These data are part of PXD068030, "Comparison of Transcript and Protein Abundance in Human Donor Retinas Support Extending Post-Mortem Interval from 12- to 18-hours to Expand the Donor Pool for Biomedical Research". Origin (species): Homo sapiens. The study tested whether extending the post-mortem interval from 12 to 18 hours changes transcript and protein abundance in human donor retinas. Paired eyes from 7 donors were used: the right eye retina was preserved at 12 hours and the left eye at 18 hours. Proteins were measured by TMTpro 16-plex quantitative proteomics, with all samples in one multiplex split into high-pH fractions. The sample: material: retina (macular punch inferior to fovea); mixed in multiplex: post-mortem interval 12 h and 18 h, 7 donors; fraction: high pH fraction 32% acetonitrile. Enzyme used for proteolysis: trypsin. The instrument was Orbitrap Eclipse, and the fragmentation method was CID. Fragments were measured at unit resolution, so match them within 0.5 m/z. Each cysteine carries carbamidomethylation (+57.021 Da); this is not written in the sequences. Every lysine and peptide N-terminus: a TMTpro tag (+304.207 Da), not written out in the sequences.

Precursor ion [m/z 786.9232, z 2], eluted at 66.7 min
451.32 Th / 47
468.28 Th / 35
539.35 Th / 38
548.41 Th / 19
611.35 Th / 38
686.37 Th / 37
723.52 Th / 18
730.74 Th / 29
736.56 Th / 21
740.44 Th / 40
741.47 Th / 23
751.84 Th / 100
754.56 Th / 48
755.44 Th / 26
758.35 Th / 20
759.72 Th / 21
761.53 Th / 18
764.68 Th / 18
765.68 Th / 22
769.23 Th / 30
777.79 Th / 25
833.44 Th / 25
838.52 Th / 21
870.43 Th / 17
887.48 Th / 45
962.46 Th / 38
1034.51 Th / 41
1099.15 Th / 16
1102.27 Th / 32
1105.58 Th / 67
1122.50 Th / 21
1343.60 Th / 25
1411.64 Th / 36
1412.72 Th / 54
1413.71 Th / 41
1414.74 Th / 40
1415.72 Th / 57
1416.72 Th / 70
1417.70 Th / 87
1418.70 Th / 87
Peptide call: YAFFECK, 99%
Mods: only the fixed ones
Molecular formula: C62[13C]14H111N11[15N]4O18S
Calculated monoisotopic mass: 1571.8303 Da
Error: +1.0 ppm
Matched intensity: 36%
Backbone bonds with an ion: 6 of 6
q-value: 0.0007
Taxon: Homo sapiens
Precursor neutral mass: 1571.832 Da
Order not shown by the fragments: none
Ions assigned: 451.32 y1 +K; 611.35 y2 +C; 740.44 y3 +E; 887.48 y4 +F; 1034.51 y5 +F; 1105.58 y6 +A; 468.28 b1 +Y; 539.35 b2 +A; 686.37 b3 +F; 833.44 b4 +F; 962.46 b5 +E; 1122.50 b6 +C; 870.43 y4-NH3; 777.79 prec-H2O^2+; 741.47 y3 13C